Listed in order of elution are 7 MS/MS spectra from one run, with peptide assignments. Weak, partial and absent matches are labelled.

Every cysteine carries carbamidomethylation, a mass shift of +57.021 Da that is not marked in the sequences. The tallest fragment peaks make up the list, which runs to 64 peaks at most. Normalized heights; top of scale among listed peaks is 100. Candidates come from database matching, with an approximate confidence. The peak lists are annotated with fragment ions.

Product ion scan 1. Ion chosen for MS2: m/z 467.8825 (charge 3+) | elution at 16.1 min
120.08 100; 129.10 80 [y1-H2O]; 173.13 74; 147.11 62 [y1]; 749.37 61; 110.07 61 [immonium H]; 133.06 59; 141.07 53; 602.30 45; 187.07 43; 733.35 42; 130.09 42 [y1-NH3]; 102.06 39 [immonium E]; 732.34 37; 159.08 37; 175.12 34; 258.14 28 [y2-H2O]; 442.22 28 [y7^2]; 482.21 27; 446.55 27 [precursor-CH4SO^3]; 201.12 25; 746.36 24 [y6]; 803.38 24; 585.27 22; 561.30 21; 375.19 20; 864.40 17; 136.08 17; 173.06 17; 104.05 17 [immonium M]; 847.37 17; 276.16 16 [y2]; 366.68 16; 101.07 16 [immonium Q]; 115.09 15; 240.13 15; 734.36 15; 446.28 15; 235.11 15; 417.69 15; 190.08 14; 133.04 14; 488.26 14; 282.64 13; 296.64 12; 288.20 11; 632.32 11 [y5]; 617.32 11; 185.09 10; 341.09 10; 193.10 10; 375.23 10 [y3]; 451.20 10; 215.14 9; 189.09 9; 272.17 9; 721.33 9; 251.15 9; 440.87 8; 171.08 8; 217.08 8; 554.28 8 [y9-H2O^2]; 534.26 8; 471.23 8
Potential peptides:
1. M(ox)EELHNQEVQ(deam)K, probability 98%

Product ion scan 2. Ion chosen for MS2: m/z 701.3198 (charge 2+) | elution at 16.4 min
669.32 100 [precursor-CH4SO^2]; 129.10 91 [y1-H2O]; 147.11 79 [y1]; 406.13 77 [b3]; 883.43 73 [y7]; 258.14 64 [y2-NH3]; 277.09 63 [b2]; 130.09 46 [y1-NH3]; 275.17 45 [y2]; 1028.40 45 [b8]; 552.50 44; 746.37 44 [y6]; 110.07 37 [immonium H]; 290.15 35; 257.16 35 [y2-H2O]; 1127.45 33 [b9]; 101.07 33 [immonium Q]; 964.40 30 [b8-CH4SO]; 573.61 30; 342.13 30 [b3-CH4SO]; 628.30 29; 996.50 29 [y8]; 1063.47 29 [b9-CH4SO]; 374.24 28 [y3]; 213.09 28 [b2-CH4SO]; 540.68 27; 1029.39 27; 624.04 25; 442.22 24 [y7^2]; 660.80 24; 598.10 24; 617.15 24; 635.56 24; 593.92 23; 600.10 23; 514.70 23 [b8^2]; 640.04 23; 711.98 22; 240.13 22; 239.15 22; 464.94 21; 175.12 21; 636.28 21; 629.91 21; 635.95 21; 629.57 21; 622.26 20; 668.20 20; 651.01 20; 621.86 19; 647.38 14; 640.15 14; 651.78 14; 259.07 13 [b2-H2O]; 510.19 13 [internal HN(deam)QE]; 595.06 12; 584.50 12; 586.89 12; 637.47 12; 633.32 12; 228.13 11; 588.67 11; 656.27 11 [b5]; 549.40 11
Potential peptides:
1. M(ox)EELHN(deam)QEVQK, probability 70%
2. M(ox)EELHNQ(deam)EVQK, probability 25%
Positional isomers that this scan does not fully resolve.

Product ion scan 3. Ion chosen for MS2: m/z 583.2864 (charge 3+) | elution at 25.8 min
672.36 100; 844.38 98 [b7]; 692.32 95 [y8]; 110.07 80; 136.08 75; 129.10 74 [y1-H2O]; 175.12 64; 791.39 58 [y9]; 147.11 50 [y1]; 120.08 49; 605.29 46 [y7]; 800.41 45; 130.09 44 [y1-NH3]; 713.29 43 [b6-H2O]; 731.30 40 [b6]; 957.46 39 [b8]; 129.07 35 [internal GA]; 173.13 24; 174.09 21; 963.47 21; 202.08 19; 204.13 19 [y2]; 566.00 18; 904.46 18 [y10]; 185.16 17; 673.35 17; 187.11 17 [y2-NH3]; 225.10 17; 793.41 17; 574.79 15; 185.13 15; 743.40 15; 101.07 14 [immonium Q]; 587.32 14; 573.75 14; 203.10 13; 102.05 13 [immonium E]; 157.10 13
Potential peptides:
1. DERN(deam)QSIIVSGESGAGK, probability 60%
2. DERNQ(deam)SIIVSGESGAGK, probability 25%
Positional isomers that this scan does not fully resolve.

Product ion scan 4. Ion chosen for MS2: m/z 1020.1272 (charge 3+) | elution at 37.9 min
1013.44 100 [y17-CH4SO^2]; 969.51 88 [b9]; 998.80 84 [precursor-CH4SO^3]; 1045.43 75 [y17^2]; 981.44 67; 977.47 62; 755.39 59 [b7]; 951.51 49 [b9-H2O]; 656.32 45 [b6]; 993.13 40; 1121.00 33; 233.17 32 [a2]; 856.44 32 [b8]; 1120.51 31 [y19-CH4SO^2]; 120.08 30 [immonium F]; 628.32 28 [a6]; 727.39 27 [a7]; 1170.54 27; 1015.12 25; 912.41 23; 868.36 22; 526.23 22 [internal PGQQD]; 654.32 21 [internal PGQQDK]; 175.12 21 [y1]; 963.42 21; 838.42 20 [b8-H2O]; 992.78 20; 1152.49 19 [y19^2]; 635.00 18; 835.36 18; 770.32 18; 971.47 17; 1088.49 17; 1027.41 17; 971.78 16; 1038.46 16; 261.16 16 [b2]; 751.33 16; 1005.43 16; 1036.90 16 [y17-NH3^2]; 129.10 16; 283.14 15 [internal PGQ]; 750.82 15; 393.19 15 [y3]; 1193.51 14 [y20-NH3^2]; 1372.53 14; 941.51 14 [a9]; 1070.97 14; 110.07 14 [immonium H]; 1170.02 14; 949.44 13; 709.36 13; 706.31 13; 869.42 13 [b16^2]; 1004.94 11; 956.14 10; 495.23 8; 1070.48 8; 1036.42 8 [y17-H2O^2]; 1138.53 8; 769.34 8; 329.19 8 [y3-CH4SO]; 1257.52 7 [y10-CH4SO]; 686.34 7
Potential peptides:
1. FLSNGHVTIPGQQDKDM(diox)FQETMEAM(ox)R, probability 25%
2. FLSNGHVTIPGQQDKDMFQETM(diox)EAM(ox)R, probability 10%
Positional isomers that this scan does not fully resolve.

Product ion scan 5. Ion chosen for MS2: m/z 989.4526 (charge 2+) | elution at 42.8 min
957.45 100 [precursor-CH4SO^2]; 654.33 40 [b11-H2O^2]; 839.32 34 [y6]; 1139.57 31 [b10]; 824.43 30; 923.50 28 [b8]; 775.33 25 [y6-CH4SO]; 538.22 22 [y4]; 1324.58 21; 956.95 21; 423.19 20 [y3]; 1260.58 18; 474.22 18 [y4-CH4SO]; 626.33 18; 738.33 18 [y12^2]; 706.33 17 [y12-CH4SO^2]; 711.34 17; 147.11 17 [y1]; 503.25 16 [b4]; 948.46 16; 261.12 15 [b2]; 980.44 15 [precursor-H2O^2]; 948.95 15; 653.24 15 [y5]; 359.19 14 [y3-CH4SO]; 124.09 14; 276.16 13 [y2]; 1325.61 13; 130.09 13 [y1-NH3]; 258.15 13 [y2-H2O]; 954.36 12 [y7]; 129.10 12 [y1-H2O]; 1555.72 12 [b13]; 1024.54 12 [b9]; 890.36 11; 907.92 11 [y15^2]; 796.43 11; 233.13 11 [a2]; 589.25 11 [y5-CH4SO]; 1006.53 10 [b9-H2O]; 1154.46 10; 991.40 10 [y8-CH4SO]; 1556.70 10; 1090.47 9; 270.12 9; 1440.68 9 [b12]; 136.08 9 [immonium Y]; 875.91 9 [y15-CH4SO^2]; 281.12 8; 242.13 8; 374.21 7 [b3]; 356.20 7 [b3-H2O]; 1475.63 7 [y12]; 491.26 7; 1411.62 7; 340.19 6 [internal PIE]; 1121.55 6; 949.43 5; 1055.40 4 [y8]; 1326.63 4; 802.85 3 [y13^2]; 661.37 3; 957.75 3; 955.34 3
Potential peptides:
1. YPIEHGIITN(deam)WDDM(ox)EK, probability 99%

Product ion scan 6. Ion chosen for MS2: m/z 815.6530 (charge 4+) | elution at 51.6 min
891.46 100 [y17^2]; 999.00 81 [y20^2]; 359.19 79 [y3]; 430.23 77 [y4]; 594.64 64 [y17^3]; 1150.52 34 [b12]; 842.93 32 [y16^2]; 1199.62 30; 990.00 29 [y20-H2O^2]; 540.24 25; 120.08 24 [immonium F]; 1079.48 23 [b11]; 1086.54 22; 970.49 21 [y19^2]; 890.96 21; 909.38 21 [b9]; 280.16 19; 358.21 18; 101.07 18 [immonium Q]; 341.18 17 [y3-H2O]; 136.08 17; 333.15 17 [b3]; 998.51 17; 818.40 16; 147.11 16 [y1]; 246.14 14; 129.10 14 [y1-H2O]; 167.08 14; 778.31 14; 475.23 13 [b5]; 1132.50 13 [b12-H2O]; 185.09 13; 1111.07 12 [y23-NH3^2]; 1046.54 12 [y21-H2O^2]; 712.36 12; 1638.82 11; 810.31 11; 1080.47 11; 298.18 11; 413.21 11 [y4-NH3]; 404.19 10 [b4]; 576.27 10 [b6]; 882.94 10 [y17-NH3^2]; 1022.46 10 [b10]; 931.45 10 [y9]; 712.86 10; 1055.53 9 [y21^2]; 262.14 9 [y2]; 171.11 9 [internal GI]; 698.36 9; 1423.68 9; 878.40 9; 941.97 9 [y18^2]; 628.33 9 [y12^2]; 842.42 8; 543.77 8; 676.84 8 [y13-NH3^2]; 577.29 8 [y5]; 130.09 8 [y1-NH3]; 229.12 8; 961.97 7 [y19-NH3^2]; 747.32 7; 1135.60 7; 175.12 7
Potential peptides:
1. FGQAATM(ox)EGIGAIGGTPPAFNRPAPGAEFAPN(deam)K, probability 99%

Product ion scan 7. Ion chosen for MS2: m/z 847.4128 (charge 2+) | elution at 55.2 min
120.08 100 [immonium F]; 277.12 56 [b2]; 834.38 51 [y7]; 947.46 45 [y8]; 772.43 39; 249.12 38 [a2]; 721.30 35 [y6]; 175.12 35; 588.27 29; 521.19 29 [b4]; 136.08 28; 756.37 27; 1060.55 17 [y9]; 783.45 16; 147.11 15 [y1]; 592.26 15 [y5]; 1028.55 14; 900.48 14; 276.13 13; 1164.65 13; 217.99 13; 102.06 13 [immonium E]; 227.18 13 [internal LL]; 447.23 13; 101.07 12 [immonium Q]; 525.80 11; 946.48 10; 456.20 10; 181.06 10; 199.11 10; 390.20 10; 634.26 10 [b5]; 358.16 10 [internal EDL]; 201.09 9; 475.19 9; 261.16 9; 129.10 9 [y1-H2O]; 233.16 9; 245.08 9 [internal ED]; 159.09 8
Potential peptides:
1. FEEDLLLLEDQN(deam)SK, probability 50%
2. FEEDLLLLEDQ(deam)NSK, probability 45%
Positional isomers that this scan does not fully resolve.

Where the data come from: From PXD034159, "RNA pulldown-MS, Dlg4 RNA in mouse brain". The origin of the sample is Mus musculus. Conditions of this sample: material: brain lysate; extract: RNA pulldown eluate (biotin elution). Proteins were subjected to digestion with trypsin. Data acquired on Q Exactive HF.